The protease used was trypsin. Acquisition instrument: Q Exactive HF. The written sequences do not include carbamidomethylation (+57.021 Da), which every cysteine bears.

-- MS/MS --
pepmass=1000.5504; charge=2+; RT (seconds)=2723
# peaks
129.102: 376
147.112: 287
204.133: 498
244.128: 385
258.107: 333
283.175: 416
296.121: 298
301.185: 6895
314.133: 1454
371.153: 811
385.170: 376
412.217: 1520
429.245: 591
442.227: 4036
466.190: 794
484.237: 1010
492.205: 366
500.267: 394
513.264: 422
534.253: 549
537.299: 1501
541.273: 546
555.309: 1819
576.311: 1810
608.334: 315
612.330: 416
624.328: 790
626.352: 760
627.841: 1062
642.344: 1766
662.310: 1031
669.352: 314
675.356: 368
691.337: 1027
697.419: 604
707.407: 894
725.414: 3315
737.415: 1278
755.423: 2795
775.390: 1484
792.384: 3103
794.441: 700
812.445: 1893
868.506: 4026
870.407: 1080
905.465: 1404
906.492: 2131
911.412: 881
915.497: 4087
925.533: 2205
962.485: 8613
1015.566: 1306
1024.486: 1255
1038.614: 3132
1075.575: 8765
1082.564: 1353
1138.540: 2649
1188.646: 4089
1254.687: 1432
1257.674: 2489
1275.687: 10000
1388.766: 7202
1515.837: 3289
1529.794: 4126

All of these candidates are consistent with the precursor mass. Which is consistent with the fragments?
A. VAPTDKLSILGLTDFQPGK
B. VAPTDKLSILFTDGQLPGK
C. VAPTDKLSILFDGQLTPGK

The answer is VAPTDKLSILGLTDFQPGK, option A. How many b and y ions match? 20 for A, 15 for B and 15 for C.

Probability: 99%
Peak annotations: 129.102 -> y1-H2O, 147.112 -> y1, 204.133 -> y2, 244.128 -> int. DK, 283.175 -> y3-H2O, 296.121 -> int. PTD-H2O, 301.185 -> y3, 314.133 -> int. PTD, 385.170 -> int. APTD, 412.217 -> y4-NH3, 429.245 -> y4, 442.227 -> int. PTDK, 484.237 -> b5, 492.205 -> int. TDFQ, 555.309 -> int. PTDKL, 576.311 -> y5, 612.330 -> b6, 642.344 -> int. PTDKLS, 691.337 -> y6, 697.419 -> a7, 707.407 -> b7-H2O, 725.414 -> b7, 792.384 -> y7, 794.441 -> b8-H2O, 812.445 -> b8, 905.465 -> y8, 906.492 -> y17-H2O++, 915.497 -> y17++, 925.533 -> b9, 962.485 -> y9, 1038.614 -> b10, 1075.575 -> y10, 1188.646 -> y11, 1257.674 -> y12-H2O, 1275.687 -> y12, 1388.766 -> y13